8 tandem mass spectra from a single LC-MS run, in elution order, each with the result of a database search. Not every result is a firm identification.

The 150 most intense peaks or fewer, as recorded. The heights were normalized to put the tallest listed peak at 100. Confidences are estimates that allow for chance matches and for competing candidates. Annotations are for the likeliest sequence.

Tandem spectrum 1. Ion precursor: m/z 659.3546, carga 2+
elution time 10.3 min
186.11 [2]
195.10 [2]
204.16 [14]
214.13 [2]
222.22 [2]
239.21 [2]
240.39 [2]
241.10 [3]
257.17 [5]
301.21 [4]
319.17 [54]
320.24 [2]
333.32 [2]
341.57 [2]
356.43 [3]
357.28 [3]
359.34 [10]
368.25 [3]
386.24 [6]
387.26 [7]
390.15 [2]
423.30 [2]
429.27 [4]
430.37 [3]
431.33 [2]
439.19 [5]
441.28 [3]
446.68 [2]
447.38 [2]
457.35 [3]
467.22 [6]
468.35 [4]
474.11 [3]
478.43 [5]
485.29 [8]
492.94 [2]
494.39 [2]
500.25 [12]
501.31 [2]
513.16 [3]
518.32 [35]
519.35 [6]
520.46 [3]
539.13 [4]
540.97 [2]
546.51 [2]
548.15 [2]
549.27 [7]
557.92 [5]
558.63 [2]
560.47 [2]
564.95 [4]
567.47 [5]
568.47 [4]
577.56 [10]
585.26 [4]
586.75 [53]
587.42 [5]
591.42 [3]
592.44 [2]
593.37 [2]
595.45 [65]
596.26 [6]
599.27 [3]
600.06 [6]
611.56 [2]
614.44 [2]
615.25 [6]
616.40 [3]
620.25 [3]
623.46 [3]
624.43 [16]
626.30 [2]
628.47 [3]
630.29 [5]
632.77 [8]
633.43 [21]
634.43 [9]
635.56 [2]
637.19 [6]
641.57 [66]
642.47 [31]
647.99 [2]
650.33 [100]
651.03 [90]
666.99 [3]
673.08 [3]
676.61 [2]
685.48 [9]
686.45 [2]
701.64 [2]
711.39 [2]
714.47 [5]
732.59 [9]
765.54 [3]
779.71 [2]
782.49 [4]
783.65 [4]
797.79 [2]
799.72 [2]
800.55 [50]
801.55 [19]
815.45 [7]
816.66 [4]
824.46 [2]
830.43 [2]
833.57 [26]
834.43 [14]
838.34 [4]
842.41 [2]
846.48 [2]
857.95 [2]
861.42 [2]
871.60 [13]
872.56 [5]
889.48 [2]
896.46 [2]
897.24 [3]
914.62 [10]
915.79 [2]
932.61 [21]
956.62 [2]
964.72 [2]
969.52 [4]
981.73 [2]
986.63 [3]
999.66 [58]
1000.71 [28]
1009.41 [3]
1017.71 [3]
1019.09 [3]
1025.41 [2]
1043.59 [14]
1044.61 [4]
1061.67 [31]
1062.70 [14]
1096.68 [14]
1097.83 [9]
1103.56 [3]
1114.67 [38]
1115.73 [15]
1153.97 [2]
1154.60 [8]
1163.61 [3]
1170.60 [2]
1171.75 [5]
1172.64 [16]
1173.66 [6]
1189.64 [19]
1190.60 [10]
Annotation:
  204.16 y2+ +GK
  319.17 y3+ +N[Deamidated]
  447.38 y4+ +K
  518.32 y5+ +A
  633.43 y6+ +D
  732.59 y7+ +V
  833.57 y8+ +T
  932.61 y9+ +V
  1061.67 y10+ +E
  1189.64 y11+ +Q
  595.45 y11++
  257.17 b2+ +KQ
  386.24 b3+ +E
  485.29 b4+ +V
  685.48 b6+ +TV
  800.55 b7+ +D
  871.60 b8+ +A
  999.66 b9+ +K
  1114.67 b10+ +N[Deamidated]
  301.21 y3-H2O+
  714.47 y7-H2O+
  914.62 y9-H2O+
  1043.59 y10-H2O+
  1172.64 y11-NH3+
  239.21 b2-H2O+
  368.25 b3-H2O+
  782.49 b7-H2O+
  981.73 b9-H2O+
  1096.68 b10-H2O+
  457.35 a4+
  650.33 parent-H2O++
  519.35 y5+ M+1
  634.43 y6+ M+1
  686.45 b6+ M+1
  801.55 b7+ M+1
  834.43 y8+ M+1
  872.56 b8+ M+1
  915.79 y9-H2O+ M+1
  1000.71 b9+ M+1
  1062.70 y10+ M+1
  1097.83 b10-H2O+ M+1
  1115.73 b10+ M+1
  1173.66 y11-NH3+ M+1
  1190.60 y11+ M+1
ID: KQEVTVDAKN[Deamidated]GK
Assignment confidence: near certain
Neutral mass: 1316.695 Da | Residues the ladder does not order: G11-K12

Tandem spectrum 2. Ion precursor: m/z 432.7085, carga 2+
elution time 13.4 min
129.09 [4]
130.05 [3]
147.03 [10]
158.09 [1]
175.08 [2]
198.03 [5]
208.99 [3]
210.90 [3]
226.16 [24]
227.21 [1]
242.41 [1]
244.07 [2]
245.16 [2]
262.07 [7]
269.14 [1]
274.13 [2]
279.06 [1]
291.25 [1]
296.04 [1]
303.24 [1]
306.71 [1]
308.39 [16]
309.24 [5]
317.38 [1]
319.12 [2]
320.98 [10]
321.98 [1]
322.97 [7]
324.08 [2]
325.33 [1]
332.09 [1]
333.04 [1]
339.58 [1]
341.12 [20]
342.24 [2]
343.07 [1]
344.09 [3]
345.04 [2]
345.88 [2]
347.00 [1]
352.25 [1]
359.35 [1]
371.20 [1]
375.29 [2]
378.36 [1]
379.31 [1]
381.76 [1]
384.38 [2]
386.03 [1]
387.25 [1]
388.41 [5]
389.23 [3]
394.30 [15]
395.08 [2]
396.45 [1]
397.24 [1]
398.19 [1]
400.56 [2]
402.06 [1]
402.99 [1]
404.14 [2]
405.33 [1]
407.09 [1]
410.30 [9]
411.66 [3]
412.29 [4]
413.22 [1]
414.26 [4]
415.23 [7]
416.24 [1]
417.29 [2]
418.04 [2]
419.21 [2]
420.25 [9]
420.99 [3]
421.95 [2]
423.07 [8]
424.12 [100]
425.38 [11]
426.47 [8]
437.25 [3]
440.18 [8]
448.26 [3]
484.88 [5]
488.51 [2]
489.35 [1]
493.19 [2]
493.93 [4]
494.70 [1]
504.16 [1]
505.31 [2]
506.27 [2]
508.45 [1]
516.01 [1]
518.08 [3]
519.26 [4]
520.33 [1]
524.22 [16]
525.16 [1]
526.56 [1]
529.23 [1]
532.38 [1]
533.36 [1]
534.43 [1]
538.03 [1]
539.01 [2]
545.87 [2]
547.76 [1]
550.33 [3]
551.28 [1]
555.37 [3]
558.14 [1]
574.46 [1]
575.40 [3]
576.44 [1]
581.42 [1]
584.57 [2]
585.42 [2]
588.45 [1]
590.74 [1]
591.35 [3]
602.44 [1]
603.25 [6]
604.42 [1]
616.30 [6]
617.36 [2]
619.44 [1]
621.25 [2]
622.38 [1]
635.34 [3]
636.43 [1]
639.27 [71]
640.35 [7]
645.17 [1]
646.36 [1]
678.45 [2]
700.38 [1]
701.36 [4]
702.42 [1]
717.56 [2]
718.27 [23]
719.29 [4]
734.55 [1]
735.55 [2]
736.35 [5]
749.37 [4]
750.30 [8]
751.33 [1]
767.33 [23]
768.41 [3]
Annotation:
  147.03 y1+ +K
  262.07 y2+ +D
  524.22 y4+ +VY
  639.27 y5+ +D
  767.33 y6+ +Q
  226.16 b2+ +PQ
  341.12 b3+ +D
  440.18 b4+ +V
  603.25 b5+ +Y
  718.27 b6+ +D
  129.09 y1-H2O+
  244.07 y2-H2O+
  621.25 y5-H2O+
  749.37 y6-H2O+
  750.30 y6-NH3+
  208.99 b2-NH3+
  198.03 a2+
  424.12 parent-H2O++
  525.16 y4+ M+1
  604.42 b5+ M+1
  622.38 y5-H2O+ M+1
  640.35 y5+ M+1
  719.29 b6+ M+1
  751.33 y6-NH3+ M+1
  768.41 y6+ M+1
ID: PQDVYDK
Assignment confidence: near certain
Neutral mass: 863.402 Da | Specificity: one end was not made by the enzyme | Residues the ladder does not order: none

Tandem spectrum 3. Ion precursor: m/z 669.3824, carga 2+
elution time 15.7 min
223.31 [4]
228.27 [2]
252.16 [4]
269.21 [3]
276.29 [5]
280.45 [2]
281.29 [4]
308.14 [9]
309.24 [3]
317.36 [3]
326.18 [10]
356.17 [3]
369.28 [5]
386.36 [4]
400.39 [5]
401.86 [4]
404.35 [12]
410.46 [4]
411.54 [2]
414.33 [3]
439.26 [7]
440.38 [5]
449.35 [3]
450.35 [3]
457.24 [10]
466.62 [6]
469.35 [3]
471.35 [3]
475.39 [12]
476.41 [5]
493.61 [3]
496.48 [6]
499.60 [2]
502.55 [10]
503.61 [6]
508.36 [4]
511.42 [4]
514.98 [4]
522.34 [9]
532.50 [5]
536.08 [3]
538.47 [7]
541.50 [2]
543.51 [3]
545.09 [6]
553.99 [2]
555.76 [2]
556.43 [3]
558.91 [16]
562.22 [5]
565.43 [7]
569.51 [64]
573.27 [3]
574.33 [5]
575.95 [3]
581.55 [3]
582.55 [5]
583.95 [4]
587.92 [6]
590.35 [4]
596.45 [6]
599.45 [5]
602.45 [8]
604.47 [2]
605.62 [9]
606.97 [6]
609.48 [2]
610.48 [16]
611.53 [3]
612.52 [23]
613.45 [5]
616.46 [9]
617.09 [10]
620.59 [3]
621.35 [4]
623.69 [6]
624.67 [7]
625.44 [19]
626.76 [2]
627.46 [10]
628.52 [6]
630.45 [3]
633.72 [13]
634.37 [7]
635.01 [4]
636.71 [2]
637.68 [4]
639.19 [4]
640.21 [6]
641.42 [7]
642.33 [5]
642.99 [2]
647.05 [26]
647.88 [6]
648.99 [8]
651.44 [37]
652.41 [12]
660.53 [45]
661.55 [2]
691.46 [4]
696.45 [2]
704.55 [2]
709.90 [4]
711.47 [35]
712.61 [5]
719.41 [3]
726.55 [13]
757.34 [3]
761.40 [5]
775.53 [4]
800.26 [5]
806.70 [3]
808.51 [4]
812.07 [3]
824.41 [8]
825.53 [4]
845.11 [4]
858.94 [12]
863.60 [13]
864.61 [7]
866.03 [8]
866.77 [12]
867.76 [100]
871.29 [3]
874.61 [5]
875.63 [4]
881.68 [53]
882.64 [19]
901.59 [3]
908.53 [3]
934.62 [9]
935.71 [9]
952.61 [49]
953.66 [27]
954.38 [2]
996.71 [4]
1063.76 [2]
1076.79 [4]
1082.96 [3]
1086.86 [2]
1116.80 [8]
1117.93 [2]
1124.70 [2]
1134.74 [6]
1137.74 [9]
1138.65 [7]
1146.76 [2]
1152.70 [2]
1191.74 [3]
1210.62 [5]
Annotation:
  317.36 y3+ +IGK
  404.35 y4+ +S
  475.39 y5+ +A
  612.52 y6+ +H
  711.47 y7+ +V
  881.68 y9+ +GI
  952.61 y10+ +A
  1137.74 y11+ +K[Carbamidomethyl]
  569.51 y11++
  457.24 b4+
  627.46 b6+ +GI
  726.55 b7+ +V
  863.60 b8+ +H
  934.62 b9+ +A
  1134.74 b11+ +SI
  1191.74 b12+ +G
  935.71 y10-NH3+
  369.28 b3-NH3+
  609.48 b6-H2O+
  610.48 b6-NH3+
  660.53 parent-H2O++
  476.41 y5+ M+1
  611.53 b6-NH3+ M+1
  613.45 y6+ M+1
  712.61 y7+ M+1
  882.64 y9+ M+1
  953.66 y10+ M+1
  1138.65 y11+ M+1
ID: AEK[Carbamidomethyl]AGIVHASIGK
Assignment confidence: likely
Neutral mass: 1336.750 Da

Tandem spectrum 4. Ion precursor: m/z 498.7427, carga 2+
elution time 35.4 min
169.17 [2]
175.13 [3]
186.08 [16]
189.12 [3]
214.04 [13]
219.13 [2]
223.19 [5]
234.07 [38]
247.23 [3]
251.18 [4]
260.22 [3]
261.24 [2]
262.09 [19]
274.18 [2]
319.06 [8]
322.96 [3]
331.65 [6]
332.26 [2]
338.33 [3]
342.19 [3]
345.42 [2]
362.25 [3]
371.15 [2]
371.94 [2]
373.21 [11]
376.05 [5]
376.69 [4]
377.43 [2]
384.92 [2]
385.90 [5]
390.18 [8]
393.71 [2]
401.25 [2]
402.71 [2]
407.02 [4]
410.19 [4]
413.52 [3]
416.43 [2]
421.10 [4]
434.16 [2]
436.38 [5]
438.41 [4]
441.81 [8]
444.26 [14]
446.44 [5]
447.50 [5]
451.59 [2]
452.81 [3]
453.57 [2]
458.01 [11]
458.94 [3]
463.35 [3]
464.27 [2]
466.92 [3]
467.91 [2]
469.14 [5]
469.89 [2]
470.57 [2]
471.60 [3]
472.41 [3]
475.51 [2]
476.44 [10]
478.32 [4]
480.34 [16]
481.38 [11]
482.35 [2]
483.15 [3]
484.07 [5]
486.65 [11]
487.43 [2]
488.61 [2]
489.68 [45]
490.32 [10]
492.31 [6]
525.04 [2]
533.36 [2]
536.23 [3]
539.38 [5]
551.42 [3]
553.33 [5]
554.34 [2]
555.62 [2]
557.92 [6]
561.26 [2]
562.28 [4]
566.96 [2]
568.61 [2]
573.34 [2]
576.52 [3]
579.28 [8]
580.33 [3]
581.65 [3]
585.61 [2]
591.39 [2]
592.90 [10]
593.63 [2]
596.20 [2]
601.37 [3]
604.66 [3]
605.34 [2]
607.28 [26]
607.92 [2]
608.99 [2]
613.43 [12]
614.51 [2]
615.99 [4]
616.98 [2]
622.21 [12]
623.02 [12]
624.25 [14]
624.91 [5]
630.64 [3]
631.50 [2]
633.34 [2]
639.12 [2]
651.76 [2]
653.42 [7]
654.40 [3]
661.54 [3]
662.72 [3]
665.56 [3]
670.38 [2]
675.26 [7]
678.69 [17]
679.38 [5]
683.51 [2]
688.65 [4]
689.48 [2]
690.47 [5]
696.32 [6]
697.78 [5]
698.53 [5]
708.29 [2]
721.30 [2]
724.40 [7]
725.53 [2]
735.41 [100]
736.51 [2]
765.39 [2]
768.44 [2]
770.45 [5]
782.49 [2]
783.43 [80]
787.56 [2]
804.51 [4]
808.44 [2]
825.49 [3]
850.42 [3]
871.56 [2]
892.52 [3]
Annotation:
  373.21 y3+ +PEK
  444.26 y4+ +A
  607.28 y5+ +Y
  735.41 y7+ +GA
  262.09 b2+ +[Carbamidomethyl]-GF
  319.06 b3+ +G
  390.18 b4+ +A
  553.33 b5+ +Y
  624.25 b6+ +A
  850.42 b8+ +PE
  234.07 a2+
  489.68 parent-H2O++
  554.34 b5+ M+1
  736.51 y7+ M+1
ID: [Carbamidomethyl]-GFGAYAPEK
Assignment confidence: likely
Neutral mass: 995.471 Da

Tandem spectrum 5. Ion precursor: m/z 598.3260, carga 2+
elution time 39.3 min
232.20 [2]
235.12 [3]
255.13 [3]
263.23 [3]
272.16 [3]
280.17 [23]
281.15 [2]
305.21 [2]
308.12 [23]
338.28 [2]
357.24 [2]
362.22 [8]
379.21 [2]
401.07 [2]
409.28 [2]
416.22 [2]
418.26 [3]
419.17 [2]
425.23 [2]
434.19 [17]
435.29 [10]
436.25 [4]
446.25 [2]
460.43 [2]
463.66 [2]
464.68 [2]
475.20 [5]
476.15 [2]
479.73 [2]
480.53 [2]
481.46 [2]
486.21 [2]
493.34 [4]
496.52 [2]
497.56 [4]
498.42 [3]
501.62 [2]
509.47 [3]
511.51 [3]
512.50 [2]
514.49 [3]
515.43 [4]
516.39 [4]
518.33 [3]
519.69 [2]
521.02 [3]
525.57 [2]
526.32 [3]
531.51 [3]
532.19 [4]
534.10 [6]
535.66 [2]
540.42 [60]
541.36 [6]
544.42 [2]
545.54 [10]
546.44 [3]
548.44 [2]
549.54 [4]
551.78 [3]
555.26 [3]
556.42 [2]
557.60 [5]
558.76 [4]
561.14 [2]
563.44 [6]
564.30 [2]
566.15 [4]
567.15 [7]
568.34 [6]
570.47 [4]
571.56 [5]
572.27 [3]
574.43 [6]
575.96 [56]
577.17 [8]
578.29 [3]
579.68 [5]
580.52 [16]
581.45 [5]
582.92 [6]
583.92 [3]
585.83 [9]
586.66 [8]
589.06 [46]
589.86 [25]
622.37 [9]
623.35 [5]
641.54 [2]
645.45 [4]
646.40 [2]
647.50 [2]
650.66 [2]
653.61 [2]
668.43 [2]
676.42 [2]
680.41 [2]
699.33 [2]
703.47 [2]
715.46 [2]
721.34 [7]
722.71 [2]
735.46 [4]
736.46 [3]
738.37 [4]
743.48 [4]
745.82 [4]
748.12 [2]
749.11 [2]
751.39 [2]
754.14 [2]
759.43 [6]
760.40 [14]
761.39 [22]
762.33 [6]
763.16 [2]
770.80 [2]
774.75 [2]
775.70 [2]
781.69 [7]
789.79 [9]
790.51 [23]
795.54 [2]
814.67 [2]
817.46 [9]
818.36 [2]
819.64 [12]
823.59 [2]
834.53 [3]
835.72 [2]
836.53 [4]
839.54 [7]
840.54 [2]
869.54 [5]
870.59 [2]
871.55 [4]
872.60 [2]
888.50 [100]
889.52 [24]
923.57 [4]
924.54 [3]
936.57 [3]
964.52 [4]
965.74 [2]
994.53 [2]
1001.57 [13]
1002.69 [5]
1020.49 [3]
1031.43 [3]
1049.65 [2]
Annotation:
  305.21 y3+ +SAK
  362.22 y4+ +G
  574.43 y6+ +VL
  817.46 y8+ +NE
  888.50 y9+ +A
  1001.57 y10+ +I
  308.12 b2+ +[Carbamidomethyl]-HI
  493.34 b4+ +AN
  622.37 b5+ +E
  721.34 b6+ +V
  834.53 b7+ +L
  1049.65 b10+ +GSA
  280.17 a2+
  589.06 parent-H2O++
  818.36 y8+ M+1
  835.72 b7+ M+1
  889.52 y9+ M+1
  1002.69 y10+ M+1
ID: [Carbamidomethyl]-HIANEVLGSAK
Assignment confidence: toss-up
Other contenders: H[Carbamidomethyl]IANEVLGSAK, toss-up
Too few site-determining ions to place the modification firmly.
Neutral mass: 1194.637 Da

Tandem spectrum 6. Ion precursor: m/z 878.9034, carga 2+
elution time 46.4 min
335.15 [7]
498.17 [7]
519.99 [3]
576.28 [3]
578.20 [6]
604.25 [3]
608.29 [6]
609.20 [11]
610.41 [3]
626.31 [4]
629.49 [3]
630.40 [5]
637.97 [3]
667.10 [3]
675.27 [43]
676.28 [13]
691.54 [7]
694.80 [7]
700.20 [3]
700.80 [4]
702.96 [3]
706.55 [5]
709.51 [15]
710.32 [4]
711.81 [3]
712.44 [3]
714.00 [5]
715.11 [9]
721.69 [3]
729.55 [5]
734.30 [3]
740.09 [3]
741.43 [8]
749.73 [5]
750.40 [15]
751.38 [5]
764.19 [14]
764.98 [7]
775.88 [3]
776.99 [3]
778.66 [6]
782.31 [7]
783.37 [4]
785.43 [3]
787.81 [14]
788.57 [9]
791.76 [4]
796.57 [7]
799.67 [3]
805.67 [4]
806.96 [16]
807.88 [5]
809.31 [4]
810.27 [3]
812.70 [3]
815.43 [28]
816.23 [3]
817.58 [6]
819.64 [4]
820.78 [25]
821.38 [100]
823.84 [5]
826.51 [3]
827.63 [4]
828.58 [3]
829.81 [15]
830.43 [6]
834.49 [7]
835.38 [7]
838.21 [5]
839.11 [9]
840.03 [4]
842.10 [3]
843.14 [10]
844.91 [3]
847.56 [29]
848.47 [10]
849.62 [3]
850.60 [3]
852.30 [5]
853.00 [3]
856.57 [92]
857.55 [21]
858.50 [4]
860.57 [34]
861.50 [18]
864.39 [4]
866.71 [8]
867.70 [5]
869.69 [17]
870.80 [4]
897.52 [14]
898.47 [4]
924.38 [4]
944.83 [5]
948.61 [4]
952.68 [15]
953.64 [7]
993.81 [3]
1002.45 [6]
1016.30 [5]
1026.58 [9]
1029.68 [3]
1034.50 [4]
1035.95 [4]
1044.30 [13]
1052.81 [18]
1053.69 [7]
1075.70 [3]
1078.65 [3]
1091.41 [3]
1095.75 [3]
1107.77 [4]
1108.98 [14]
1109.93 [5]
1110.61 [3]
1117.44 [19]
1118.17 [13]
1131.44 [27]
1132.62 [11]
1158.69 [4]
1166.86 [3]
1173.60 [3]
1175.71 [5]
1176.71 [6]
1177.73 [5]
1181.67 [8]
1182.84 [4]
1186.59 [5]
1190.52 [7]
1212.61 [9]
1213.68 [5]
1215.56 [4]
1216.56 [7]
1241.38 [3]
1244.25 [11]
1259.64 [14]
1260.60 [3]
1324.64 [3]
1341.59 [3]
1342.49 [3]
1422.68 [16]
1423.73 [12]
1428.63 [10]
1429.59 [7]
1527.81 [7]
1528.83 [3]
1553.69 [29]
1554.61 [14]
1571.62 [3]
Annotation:
  335.15 y2+ +MK[Carbamidomethyl]
  626.31 y4+ +QY
  741.43 y5+ +D
  897.52 y6+ +R
  1026.58 y7+ +E
  1212.61 y8+ +W
  1341.59 y9+ +E
  1428.63 y10+ +S
  715.11 y10++
  1527.81 y11+ +V
  860.57 b7+
  1131.44 b9+ +RD
  1259.64 b10+ +Q
  1422.68 b11+ +Y
  1553.69 b12+ +M
  608.29 y4-H2O+
  1324.64 y9-NH3+
  861.50 b7+ M+1
  898.47 y6+ M+1
  1132.62 b9+ M+1
  1213.68 y8+ M+1
  1260.60 b10+ M+1
  1342.49 y9+ M+1
  1423.73 b11+ M+1
  1429.59 y10+ M+1
  1528.83 y11+ M+1
  1554.61 b12+ M+1
ID: TQVSEWERDQYMK[Carbamidomethyl]
Assignment confidence: toss-up
Other contenders: TQVSEWERDQYM[Carbamidomethyl]K, long shot
Too few site-determining ions to place the modification firmly.
Neutral mass: 1755.792 Da

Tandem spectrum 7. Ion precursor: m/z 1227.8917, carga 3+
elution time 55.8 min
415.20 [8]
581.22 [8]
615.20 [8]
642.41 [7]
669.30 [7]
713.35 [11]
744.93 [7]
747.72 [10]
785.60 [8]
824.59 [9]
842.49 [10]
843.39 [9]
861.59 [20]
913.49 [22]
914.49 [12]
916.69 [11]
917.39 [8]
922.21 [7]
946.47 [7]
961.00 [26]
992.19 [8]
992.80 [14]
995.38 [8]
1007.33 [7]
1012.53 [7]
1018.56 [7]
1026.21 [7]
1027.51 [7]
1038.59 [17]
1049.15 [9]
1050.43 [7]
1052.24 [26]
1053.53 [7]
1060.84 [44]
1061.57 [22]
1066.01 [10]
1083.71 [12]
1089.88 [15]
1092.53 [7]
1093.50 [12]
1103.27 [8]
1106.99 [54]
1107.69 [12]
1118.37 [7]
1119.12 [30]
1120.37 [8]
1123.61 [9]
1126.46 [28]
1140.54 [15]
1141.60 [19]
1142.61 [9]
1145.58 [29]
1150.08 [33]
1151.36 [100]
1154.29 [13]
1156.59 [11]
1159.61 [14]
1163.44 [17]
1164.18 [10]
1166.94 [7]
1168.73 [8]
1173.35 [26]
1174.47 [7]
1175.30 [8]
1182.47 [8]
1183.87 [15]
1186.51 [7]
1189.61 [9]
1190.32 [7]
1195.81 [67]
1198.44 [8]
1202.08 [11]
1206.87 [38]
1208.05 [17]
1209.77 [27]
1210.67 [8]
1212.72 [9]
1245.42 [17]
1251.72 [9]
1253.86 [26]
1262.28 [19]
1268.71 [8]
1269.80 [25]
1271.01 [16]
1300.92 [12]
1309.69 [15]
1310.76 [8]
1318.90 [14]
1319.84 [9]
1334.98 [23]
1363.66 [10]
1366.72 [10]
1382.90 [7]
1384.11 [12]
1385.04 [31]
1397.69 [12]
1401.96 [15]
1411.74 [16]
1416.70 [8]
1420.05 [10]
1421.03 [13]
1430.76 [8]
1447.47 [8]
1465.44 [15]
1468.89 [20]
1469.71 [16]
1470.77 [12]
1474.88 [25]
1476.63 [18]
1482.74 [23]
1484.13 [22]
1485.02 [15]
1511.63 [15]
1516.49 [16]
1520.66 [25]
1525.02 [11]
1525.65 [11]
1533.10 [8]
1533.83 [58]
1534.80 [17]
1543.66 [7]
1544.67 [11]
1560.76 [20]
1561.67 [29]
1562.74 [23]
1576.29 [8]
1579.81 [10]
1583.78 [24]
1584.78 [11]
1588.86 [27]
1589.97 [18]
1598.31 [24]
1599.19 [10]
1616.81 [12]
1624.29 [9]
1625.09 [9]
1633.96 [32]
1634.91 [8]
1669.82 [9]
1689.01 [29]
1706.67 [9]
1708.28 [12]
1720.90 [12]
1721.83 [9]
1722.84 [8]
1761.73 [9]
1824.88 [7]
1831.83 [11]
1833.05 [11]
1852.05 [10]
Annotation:
  642.41 y6+
  713.35 y7+ +A
  842.49 y8+ +E
  913.49 y9+ +A
  1012.53 y10+ +V
  1140.54 y11+ +Q
  1269.80 y12+ +Q[Deamidated]
  861.59 y16++
  961.00 y18++ +AQ
  1060.84 y20++ +AE
  1118.37 y21++ +D
  1318.90 y25++
  1382.90 y26++ +K
  922.21 y26+++
  1533.83 y29++ +TSN
  1598.31 y30++ +E
  1633.96 y31++ +A
  1151.36 y33+++ +NA
  415.20 b4+
  615.20 b6+ +AE
  917.39 b9+ +TSN
  1560.76 b15+
  1831.83 b18+ +AEA
  1049.15 b20++ +QH
  1206.87 b23++ +DAE
  1334.98 b25++ +Q[Deamidated]Q
  1385.04 b26++ +V
  1420.05 b27++ +A
  1588.86 b30++ +EAH
  1624.29 b31++ +A
  1689.01 b32++ +E
  1150.08 b33+++ +A
  1430.76 y27-H2O++
  1027.51 b10-H2O+
  1543.66 b15-NH3+
  914.49 y9+ M+1
ID: NDNAAETSNKEATVDAEAQHDAEQ[Deamidated]QVAEAHAEASK as its M+1 isotope
Assignment confidence: toss-up
Other contenders: NDNAAETSNKEATVDAEAQ[Deamidated]HDAEQQVAEAHAEASK as its M+1 isotope, long shot; NDNAAETSN[Deamidated]KEATVDAEAQHDAEQQVAEAHAEASK as its M+1 isotope, long shot; NDNAAETSNKEATVDAEAQHDAEQQ[Deamidated]VAEAHAEASK as its M+1 isotope, long shot
Neutral mass: 3680.653 Da (M+1 peak)

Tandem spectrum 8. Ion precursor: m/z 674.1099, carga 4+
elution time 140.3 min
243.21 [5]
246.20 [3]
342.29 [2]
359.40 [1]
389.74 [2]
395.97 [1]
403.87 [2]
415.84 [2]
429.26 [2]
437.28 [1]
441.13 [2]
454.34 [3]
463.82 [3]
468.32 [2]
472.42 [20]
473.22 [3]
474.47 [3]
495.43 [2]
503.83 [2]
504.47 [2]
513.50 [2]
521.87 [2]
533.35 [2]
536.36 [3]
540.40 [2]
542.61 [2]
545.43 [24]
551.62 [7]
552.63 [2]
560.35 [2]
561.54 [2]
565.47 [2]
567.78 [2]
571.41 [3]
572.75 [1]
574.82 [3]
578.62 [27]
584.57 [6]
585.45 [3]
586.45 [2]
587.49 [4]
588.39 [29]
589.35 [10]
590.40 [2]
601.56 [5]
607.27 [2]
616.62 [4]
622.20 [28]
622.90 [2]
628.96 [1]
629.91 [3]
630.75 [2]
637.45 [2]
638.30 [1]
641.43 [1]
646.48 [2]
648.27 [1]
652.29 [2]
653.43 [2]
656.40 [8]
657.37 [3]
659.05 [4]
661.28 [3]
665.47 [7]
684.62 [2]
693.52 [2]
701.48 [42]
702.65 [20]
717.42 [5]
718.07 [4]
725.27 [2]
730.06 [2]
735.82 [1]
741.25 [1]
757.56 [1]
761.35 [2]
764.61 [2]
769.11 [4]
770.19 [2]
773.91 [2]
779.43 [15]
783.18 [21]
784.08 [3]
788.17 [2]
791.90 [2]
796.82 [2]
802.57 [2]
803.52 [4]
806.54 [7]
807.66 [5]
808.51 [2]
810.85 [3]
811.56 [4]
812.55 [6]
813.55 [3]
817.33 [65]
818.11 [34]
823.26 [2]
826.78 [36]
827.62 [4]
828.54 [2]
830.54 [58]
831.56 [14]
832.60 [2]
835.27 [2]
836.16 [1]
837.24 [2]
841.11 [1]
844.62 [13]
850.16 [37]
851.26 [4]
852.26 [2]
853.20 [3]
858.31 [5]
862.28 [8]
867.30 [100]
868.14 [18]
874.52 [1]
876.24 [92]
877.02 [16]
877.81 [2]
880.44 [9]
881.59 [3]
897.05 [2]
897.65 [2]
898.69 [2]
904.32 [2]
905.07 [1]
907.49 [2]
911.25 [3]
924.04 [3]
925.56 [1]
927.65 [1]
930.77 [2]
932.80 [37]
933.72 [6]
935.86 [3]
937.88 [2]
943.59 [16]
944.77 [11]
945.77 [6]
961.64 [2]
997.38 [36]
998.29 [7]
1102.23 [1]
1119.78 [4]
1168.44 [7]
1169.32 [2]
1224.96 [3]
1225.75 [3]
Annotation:
  246.20 y2+ +VK
  588.39 y5+ +NDL
  701.48 y6+ +L
  830.54 y7+ +E
  943.59 y8+ +L
  472.42 y8++
  844.62 y14++
  880.44 y15++ +A
  806.54 b7+
  1119.78 b10+ +EAI
  783.18 b13++ +K[Carbamidomethyl]EM
  826.78 b14++ +S
  876.24 b15++ +V
  932.80 b16++ +L
  997.38 b17++ +E
  850.16 b22+++
  622.20 b16+++ or y11-H2O++
  589.35 y5+ M+1
  702.65 y6+ M+1
  831.56 y7+ M+1
ID: ANHEQIIEAIK[Carbamidomethyl]EMSVLELNDLVK
Assignment confidence: toss-up
Other contenders: ANHEQIIEAIKE[Carbamidomethyl]MSVLELNDLVK, long shot
Too few site-determining ions to place the modification firmly.
Neutral mass: 2692.410 Da

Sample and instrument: Sample source (organism): Staphylococcus aureus subsp. aureus str. Newman. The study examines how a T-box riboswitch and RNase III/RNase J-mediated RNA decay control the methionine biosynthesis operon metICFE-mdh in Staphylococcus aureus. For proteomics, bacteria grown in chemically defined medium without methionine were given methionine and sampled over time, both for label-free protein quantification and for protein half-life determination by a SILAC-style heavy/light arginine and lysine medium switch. Sample conditions: strain: Newman; material: cells; medium: chemically defined medium without methionine; treatment: methionine addition after methionine deprivation; dose: 10 mM methionine; time: 240 min after methionine addition; method: Orbitrap Elite, label-free. Digested with trypsin. Acquired with CID fragmentation. Fragment masses are of low resolution, good to about 0.5 m/z.